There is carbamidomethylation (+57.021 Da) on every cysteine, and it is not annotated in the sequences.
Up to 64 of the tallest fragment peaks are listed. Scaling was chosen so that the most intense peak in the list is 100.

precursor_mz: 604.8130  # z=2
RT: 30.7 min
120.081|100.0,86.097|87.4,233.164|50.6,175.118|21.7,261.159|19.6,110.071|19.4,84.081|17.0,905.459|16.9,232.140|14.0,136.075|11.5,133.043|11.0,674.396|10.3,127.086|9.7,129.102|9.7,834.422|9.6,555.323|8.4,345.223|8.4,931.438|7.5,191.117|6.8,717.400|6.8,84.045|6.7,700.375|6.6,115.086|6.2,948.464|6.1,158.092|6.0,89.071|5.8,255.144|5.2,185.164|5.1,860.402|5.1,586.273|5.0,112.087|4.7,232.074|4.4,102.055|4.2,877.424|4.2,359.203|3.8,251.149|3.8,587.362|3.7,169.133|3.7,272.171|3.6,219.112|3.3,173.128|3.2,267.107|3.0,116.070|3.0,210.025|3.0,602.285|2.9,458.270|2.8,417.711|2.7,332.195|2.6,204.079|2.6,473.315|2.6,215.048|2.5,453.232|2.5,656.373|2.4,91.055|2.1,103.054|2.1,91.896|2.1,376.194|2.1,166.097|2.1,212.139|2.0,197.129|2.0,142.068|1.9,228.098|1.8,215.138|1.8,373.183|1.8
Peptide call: unidentified
Neutral mass: 1207.611 Da

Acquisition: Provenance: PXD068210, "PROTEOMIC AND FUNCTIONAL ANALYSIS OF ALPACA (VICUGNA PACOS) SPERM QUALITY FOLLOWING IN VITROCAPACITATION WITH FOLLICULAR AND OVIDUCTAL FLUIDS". Sample organism: Vicugna pacos. The sample was digested using trypsin. Recorded with HCD fragmentation (instrument: Q Exactive).